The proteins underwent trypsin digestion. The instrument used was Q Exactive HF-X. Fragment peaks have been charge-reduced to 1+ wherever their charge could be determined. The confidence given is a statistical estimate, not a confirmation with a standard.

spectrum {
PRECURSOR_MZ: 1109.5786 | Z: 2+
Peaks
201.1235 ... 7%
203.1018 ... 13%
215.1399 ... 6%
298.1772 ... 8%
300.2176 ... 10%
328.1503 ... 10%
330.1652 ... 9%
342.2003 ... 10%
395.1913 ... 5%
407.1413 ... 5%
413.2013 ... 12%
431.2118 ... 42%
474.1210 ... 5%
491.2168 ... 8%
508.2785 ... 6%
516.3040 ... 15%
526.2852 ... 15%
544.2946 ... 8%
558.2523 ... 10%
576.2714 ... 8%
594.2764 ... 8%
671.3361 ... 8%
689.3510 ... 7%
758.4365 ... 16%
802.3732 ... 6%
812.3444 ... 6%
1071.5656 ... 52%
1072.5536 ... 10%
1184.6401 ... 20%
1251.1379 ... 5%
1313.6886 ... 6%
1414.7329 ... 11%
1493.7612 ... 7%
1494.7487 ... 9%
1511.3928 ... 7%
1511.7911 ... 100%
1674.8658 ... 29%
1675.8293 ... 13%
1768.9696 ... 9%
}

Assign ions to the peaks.
1511.79: y13
1071.57: y9
431.21: b4
1674.87: y14
1184.64: y10
758.44: y6
516.30: y4
526.29: b5-H2O
203.10: b2
413.20: b4-H2O
1414.73: y12
342.20: internal LDI
328.15: internal PTE
330.17: internal TLD
1494.75: y13-NH3
298.18: b3-H2O
544.29: b5
689.35: b6-H2O
1493.76: y13-H2O
215.14: internal TL
1313.69: y11

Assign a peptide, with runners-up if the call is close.
1) TTLDIYPTELPTDLEQQLK | high